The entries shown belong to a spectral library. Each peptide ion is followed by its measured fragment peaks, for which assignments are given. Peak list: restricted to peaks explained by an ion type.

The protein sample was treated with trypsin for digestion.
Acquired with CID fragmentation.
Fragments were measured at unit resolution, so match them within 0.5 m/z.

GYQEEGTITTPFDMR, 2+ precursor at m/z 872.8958
(306.27 31) y2;(607.29 9) b5;(665.54 100) y5;(766.21 35) y6;(860.38 50) b8-H2O;(863.75 74) p-H2O 2+;(867.51 21) y7;(979.38 40) b9;
(1062.65 26) b10-H2O;(1063.59 9) b10-H2O isotope;(1080.27 30) b10;(1138.85 33) y10;(1324.35 11) b12;(1422.45 8) b13-NH3;(1570.72 11) b14
Reliability: 0.99

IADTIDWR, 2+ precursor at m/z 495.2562
(185.10 16) b2;(300.14 9) b3;(361.22 31) y2;(362.24 2) y2 isotope;(383.20 5) b4-H2O;(394.29 4) y6-H2O 2+;(401.25 14) b4;(429.81 2) y7-H2O 2+;
(476.28 41) y3;(477.27 9) y3 isotope;(486.35 81) p-H2O 2+;(514.28 12) b5;(515.46 2) b5 isotope;(589.38 21) y4;(590.40 2) y4 isotope;(611.43 8) b6-H2O;
(612.41 2) b6-H2O isotope;(629.37 21) b6;(630.35 2) b6 isotope;(690.45 19) y5;(691.42 3) y5 isotope;(805.48 100) y6;(806.45 16) y6 isotope;(815.54 2) b7;
(858.50 2) y7-H2O;(876.52 20) y7;(877.52 3) y7 isotope
Reliability: 0.99

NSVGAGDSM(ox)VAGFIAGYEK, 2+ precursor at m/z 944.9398
(496.31 25) y4;(567.37 50) y5;(680.49 22) y6;(795.21 29) y16 2+;(844.80 100) y17 2+;(879.00 33) y18-H2O 2+;(884.58 71) y8;(885.57 24) y8 isotope;
(955.58 38) y9;(956.57 28) y9 isotope;(1054.68 22) y10;(1201.75 20) y11;(1288.62 21) y12;(1393.79 16) b15;(1403.70 22) y13;(1460.90 39) y14;
(1588.72 31) y16;(1595.76 20) b17-H2O
Reliability: 0.99